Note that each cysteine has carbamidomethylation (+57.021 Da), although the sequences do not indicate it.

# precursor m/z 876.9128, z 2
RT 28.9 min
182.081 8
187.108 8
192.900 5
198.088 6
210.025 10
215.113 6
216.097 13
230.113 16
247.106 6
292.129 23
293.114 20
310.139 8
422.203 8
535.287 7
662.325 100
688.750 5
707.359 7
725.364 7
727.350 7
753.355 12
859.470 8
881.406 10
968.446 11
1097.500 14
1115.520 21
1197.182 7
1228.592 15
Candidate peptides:
* VSTNDVHQSFINTQY: near certain, 99%
PTMs: none | Chemical formula: C76H113N21O27 | Calculated mass: 1751.8115 Da | Precursor error: -0.2 ppm | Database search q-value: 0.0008
Peak assignments:
- y1, 182.081
- b2, 187.108
- y2-H2O, 292.129
- y2-NH3, 293.114
- y2, 310.139
- a7, 725.364
- b7, 753.355
- b8, 881.406
- b9, 968.446
- b10-H2O, 1097.500
- b10, 1115.520
- b11, 1228.592

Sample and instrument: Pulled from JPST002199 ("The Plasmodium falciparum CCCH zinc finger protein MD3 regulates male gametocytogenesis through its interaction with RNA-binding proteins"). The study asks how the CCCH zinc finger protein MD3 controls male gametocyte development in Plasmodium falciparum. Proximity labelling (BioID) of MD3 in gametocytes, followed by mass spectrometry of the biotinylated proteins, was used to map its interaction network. Recorded for this sample: organism: Plasmodium falciparum. The enzyme used for digestion was trypsin. Fragmentation method: HCD.